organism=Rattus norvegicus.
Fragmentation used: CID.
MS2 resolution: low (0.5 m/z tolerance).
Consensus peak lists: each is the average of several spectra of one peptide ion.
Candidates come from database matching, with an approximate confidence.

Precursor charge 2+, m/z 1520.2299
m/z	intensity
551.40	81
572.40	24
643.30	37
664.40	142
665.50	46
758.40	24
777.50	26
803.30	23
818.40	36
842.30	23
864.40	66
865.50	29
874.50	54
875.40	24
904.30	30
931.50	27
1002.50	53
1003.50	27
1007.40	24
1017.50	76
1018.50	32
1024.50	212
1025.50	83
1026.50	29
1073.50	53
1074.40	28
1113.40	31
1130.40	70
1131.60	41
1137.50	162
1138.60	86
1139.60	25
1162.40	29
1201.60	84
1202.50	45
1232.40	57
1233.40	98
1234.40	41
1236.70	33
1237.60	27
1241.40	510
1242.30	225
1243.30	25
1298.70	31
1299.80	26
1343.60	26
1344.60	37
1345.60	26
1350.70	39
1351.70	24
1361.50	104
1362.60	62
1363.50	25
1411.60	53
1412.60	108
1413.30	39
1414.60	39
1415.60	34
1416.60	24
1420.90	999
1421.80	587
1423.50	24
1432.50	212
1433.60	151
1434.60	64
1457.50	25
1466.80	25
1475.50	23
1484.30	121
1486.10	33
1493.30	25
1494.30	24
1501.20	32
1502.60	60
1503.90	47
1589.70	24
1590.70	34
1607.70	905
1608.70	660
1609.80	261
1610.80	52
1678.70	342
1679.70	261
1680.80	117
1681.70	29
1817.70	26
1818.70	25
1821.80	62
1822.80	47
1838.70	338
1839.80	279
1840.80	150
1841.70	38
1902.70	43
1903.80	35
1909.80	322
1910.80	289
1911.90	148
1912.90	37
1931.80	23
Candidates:
- AQPFDPTFILAC(+57.02)APC(+57.02)NVIC(+57.02)SILFNDR	confident
Elemental formula: C135H207N35O39S3 | Calculated monoisotopic mass: 3038.4453 Da | Explained intensity: 69% | From protein: Cytochrome P450 2C23 (Cyp2c23, P24470) | Taxon: Rattus norvegicus | Order not fixed by the main ion series: A1-Q2, P3-D5, P6-F8, P14-C15, F23-R26
Annotation: 551.40: y4; 664.40: y5; 665.50: y5+i; 777.50: y6; 864.40: y7; 865.50: y7+i; 904.30: b8; 1007.40: y8-NH3; 1017.50: b9; 1018.50: b9+i; 1024.50: y8; 1025.50: y8+i; 1113.40: b10-NH3; 1130.40: b10; 1131.60: b10+i; 1137.50: y9; 1138.60: y9+i; 1201.60: b11; 1202.50: b11+i; 1236.70: y10; 1237.60: y10+i; 1241.40: y21(2+); 1343.60: b12-H2O; 1344.60: b12-NH3; 1345.60: b12-NH3+i; 1350.70: y11; 1351.70: y11+i; 1361.50: b12; 1362.60: b12+i; 1414.60: b13-H2O; 1420.90: y24(2+); 1432.50: b13; 1433.60: b13+i; 1589.70: y13-H2O; 1590.70: y13-NH3; 1607.70: y13; 1608.70: y13+i; 1678.70: y14; 1679.70: y14+i; 1821.80: y15-NH3; 1822.80: y15-NH3+i; 1838.70: y15; 1839.80: y15+i; 1902.70: b17; 1903.80: b17+i; 1909.80: y16; 1910.80: y16+i